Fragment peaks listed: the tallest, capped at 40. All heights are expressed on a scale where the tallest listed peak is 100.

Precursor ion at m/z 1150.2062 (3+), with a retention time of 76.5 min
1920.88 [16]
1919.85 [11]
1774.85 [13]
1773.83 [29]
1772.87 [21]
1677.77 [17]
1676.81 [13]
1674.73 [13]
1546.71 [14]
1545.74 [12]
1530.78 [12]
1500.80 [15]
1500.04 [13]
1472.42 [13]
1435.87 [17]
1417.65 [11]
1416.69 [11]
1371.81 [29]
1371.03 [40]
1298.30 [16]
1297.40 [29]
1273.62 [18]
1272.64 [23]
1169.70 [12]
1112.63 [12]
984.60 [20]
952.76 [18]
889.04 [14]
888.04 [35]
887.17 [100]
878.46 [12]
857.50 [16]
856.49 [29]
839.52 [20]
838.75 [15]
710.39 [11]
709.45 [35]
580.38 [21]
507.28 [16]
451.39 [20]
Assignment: (tmtpro)-TTPQYM(ox)ENMEQVFEQC(cam)QQFEEK(tmtpro)
Certainty: moderate
Also possible: (tmtpro)-TTPQYMENM(ox)EQVFEQC(cam)QQFEEK(tmtpro) [very low]
The doubt is over which residue is modified.
Taxon: Homo sapiens; Precursor neutral mass: 3447.597 Da
Fragment annotation, assuming the first: 451.39 = y(1); 507.28 = b(2); 580.38 = y(2); 709.45 = y(3); 710.39 = y(3) iso1; 839.52 = y(4)-NH3; 856.49 = y(4); 857.50 = y(4) iso1; 887.17 = b(12)^2; 952.76 = y(12)^2; 984.60 = y(5); 1112.63 = y(6); 1272.64 = y(7); 1273.62 = y(7) iso1; 1297.40 = b(18)^2; 1371.03 = b(19)^2; 1416.69 = b(9); 1417.65 = b(9) iso1; 1500.04 = b(21)^2; 1545.74 = b(10); 1546.71 = b(10) iso1; 1676.81 = y(10); 1772.87 = b(12); 1773.83 = b(12) iso1; 1919.85 = b(13); 1920.88 = b(13) iso1

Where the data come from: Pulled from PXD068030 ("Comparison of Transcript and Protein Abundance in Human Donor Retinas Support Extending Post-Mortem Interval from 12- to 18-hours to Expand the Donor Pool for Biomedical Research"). In terms of species, the sample is from Homo sapiens. Recorded for this sample: material: retina (macular punch inferior to fovea); mixed in multiplex: post-mortem interval 12 h and 18 h, 7 donors; fraction: high pH fraction 21% acetonitrile. Proteolytic enzyme: trypsin. Fragmentation by CID; spectra measured on Orbitrap Eclipse. Fragment tolerance: 0.5 m/z.